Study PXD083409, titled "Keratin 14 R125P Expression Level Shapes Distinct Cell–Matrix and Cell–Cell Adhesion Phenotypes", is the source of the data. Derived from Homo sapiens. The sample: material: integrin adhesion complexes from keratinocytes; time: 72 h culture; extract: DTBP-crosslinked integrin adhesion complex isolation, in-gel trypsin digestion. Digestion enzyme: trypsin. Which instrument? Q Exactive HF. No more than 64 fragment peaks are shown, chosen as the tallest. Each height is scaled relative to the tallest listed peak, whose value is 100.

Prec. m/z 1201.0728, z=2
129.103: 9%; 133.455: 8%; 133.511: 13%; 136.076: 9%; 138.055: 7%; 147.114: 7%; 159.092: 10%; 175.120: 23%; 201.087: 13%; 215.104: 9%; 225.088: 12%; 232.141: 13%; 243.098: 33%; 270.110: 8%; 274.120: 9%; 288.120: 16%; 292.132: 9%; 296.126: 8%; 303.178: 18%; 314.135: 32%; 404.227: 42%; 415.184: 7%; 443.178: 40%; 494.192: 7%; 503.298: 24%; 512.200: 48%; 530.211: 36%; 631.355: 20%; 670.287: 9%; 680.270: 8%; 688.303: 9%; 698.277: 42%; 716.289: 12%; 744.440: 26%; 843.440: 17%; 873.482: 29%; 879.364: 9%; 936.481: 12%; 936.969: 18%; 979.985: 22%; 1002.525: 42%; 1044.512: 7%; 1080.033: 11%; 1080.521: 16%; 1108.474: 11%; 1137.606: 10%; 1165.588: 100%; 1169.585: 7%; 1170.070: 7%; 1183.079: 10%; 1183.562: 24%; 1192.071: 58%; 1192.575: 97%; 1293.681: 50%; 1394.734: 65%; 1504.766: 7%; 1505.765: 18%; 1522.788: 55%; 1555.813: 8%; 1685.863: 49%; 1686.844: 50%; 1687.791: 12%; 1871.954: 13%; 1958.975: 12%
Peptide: (+42.01)-AEAESWYQTKYEELQVTAGR
P(correct): 90%
Next best: none
Modifications: acetylation on the N-terminus
Molecular formula: C106H157N27O37
Precursor mass error: +3.2 ppm
Intensity explained: 83%
Observed mass: 2400.131 Da
Fragment ions:
136.076,imm Y
159.092,imm W
175.120,y(1)
201.087,internal-EA
215.104,a(2)
225.088,b(2)-H2O
232.141,y(2)
243.098,b(2)
270.110,internal-AES-H2O
274.120,internal-SW
288.120,internal-AES
292.132,internal-YQ
296.126,b(3)-H2O
303.178,y(3)
314.135,b(3)
404.227,y(4)
415.184,a(4)
443.178,b(4)
503.298,y(5)
512.200,b(5)-H2O
530.211,b(5)
631.355,y(6)
698.277,b(6)-H2O
716.289,b(6)
744.440,y(7)
843.440,y(14)++
873.482,y(8)
879.364,b(7)
936.481,y(15)++
979.985,y(16)++
1002.525,y(9)
1044.512,y(17)++
1080.033,y(18)++
1108.474,b(9)
1165.588,y(10)
1192.071,prec-H2O++
1192.575,prec-NH3++
1293.681,y(11)
1394.734,y(12)
1504.766,y(13)-H2O
1505.765,y(13)-NH3
1522.788,y(13)
1685.863,y(14)
1871.954,y(15)
1958.975,y(16)